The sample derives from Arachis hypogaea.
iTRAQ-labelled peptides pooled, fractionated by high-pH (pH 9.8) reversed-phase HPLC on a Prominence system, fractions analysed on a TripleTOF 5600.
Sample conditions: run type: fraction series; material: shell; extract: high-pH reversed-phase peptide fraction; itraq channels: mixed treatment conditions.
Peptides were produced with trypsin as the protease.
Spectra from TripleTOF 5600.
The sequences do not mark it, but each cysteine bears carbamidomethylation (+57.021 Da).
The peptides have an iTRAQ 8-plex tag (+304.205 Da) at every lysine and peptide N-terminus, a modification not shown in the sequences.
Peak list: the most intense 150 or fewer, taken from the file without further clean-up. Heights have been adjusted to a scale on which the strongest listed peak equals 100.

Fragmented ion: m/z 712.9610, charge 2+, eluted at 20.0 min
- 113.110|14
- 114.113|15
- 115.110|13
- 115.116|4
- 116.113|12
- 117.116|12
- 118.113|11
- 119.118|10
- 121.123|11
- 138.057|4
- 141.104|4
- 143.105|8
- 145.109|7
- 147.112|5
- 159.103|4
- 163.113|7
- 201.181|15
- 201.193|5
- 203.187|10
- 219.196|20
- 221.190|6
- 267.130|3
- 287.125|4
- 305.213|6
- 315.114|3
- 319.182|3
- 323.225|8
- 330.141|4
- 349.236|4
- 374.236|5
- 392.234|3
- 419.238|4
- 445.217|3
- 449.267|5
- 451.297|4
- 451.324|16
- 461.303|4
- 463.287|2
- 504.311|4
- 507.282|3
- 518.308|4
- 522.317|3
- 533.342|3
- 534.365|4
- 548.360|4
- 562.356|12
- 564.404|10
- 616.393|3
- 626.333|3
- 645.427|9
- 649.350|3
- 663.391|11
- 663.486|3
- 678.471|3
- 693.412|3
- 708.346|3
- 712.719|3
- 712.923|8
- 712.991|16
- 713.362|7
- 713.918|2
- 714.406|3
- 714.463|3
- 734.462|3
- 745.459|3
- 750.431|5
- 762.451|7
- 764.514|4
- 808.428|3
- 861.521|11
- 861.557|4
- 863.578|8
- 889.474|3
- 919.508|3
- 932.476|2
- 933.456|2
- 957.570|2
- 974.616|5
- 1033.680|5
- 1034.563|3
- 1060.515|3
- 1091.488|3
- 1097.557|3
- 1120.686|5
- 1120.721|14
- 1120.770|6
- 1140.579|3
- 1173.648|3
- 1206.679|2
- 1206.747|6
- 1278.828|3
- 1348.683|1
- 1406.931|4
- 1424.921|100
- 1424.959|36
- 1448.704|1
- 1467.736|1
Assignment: SGITVVLK
Reliability: 0.95
Mods: only the fixed ones
Theoretical neutral mass: 1423.9224 Da
Precursor mass error: -10.5 ppm
Explained intensity: 43%
Backbone bonds with an ion: 7 of 7
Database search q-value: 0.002
Measured neutral mass: 1423.907 Da
Marked peaks:
1424.921	precursor
451.324	y1
114.113	reporter
113.110	reporter
115.110	reporter
562.356	b3
116.113	reporter
117.116	reporter
861.521	b6
118.113	reporter
663.391	b4
119.118	reporter
564.404	y2
863.578	y5
762.451	b5
305.213	intact tag
449.267	b2
974.616	b7
1033.680	y7
534.365	a3
115.116	reporter